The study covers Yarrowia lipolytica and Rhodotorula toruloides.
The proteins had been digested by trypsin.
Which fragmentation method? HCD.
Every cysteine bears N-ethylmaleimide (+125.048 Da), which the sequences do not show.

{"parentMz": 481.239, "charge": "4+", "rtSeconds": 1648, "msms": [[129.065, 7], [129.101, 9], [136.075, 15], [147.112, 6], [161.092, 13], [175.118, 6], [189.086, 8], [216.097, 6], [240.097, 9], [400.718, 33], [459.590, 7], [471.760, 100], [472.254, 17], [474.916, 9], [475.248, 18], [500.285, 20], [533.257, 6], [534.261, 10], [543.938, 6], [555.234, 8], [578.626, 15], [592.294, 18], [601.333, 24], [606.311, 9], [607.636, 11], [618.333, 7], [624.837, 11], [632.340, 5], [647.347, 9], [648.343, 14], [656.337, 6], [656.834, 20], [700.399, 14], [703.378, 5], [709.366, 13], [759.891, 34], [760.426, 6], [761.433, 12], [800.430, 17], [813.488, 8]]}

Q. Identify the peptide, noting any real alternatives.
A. TSSQTGSHDAHLVTPVER
Match confidence: 0.99

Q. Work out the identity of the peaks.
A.
161.09	a2
175.12	y1
189.09	b2
500.29	y4
555.23	b11^2
578.63	y16^3
601.33	y5
607.64	y17^3
700.40	y6
709.37	y13^2
759.89	y14^2
813.49	y7

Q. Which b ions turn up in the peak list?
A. b2 and b11.

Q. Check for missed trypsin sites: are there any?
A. Zero missed sites.

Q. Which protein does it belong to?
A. Alpha/Beta hydrolase fold (FGENESH: predicted gene_6.510, A0A0K3CGK4, Rhodotorula toruloides), residues 823 to 840.

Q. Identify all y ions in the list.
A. y1, y4, y5, y6, y7, y13, y14, y16 and y17.